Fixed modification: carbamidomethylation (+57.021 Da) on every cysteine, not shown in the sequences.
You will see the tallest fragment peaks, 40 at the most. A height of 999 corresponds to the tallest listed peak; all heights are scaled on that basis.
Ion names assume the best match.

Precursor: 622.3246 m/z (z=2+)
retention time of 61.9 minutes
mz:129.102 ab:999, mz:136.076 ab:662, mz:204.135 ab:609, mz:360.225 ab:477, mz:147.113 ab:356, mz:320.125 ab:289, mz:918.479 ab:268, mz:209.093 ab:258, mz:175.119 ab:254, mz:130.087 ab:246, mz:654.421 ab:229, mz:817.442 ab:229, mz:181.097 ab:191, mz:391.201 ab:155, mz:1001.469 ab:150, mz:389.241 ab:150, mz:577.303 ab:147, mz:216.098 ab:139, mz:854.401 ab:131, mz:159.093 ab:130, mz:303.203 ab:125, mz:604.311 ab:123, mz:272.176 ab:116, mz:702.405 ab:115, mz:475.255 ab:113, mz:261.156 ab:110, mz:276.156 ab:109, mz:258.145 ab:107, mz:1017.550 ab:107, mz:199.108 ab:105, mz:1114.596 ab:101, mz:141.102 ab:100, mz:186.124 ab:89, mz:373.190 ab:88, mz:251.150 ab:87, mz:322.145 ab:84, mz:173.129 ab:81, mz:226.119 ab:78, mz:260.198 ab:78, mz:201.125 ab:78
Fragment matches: y_1 147.113, y_2 276.156, y_3 389.241, y_6 702.405, y_8 918.479, y_9 1017.550, y_10 1114.596, y_1-18 129.102, y_1-17 130.087, y_2-18 258.145, b_2-18 209.093, a_2 199.108
Call: EPVTDEALLEK 0.99
Mods: none | Chemical formula: C54H90N12O21 | Matched intensity: 36% | Source protein: CRAL-TRIO domain-containing protein (A0A8R1WN28) | Location: 25-35 | Protein's organism: Bombyx mori

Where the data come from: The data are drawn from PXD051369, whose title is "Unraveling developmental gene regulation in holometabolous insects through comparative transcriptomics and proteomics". Sample: Bombyx mori. Experimental condition: material: whole animal; time: pupa, day 3 post-pupation; stage: pupa. The proteins underwent trypsin digestion. Which instrument and fragmentation? Orbitrap Exploris 480 and HCD.